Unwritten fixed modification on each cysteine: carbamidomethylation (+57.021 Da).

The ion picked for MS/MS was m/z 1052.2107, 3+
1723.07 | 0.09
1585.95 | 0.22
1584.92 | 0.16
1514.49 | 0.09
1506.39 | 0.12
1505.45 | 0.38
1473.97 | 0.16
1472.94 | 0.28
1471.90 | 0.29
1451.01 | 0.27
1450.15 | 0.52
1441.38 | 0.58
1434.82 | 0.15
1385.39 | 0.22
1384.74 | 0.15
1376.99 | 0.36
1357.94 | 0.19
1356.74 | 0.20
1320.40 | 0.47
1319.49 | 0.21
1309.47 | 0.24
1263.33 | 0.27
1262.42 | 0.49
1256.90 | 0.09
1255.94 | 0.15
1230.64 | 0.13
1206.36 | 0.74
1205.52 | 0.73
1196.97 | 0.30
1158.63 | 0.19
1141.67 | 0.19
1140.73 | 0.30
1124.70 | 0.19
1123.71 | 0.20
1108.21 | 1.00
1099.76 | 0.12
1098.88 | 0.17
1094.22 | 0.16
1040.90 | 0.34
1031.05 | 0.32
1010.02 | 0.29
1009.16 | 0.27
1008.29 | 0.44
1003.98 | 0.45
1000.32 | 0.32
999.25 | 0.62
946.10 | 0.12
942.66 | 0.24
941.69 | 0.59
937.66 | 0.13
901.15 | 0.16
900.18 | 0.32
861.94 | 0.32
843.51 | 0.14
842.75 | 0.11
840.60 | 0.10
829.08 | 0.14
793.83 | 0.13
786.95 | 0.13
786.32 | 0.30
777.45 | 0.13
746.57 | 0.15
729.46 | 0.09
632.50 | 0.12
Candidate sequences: {"KQFNNNPTTIAGFHLDTDQAPVLDELKK": "99%"}
Molecular formula: C140H220N38O45
Calculated monoisotopic mass: 3153.6095 Da
Intensity explained: 43%
Protein: Uncharacterized protein (NWMN_1746, A0A0H3KHB9)
Protein positions: 24-51
Taxon: Staphylococcus aureus
Measured neutral mass: 3153.610 Da
Stretches of unproven order: K1-Q2, F3-N4, T8-I10, A11-F13, Q19-A20, P21-K28
Marked peaks: 941.69 -> y8, 1140.73 -> y10, 1255.94 -> y11, 1356.74 -> y12, 1471.90 -> y13, 1584.92 -> y14, 861.94 -> y15^2, 999.25 -> y18^2, 1319.49 -> y24^2, 1450.15 -> y26^2, 746.57 -> b6, 843.51 -> b7, 1158.63 -> b10, 786.32 -> b14^2, 842.75 -> b15^2, 900.18 -> b16^2, 1008.29 -> b18^2, 1123.71 -> y10-NH3, 729.46 -> b6-NH3, 632.50 -> y5 or b5, 1205.52 -> y22^2 or b22^2, 1262.42 -> y23^2 or b23^2, 942.66 -> y8+i, 1256.90 -> y11+i, 1357.94 -> y12+i, 1472.94 -> y13+i

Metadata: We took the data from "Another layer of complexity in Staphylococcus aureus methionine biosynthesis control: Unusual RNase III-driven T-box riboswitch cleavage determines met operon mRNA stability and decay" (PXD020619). The biological material was derived from Staphylococcus aureus subsp. aureus str. Newman. Recorded for this sample: strain: Newman; material: cells; medium: chemically defined medium without methionine; treatment: methionine addition after methionine deprivation; dose: 10 mM methionine. Cleavage enzyme: trypsin. Fragments were measured at unit resolution, so match them within 0.5 m/z.